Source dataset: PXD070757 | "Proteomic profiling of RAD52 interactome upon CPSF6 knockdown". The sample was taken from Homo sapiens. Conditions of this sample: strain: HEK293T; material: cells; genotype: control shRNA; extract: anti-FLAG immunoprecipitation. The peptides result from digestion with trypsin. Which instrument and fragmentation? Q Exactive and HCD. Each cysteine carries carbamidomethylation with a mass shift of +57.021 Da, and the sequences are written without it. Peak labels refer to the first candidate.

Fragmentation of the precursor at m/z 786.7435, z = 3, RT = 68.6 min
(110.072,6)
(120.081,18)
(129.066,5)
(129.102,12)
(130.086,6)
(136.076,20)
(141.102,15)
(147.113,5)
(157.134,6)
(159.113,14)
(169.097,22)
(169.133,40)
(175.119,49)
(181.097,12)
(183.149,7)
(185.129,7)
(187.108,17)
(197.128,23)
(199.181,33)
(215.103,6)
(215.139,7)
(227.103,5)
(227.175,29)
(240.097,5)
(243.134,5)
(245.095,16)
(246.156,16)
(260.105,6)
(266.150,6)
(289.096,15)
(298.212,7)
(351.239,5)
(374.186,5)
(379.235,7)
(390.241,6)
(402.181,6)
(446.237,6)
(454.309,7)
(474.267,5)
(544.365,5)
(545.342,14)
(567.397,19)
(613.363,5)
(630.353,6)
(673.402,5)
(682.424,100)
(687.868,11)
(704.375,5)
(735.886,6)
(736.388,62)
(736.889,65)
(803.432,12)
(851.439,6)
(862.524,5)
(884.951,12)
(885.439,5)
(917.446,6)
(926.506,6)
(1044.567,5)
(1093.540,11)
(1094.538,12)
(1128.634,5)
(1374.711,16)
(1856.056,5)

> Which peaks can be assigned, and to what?
147.11: y1, 673.40: y5, 1044.57: y8, 454.31: b4, 567.40: b5, 682.42: b6, 390.24: b7++, 926.51: b8, 129.10: y1-H2O, 130.09: y1-NH3

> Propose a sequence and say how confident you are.
* RLLALDPM(ox)MEQEIEEIRQK: 0.85
* RLLALDPMM(ox)EQEIEEIRQK: 0.10
The site of the modification is ambiguous.

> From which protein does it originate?
Serine/threonine-protein kinase 4 (STK4, Q13043), residues 447 to 465.

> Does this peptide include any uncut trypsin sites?
2; cleavage was missed after R1 and R17.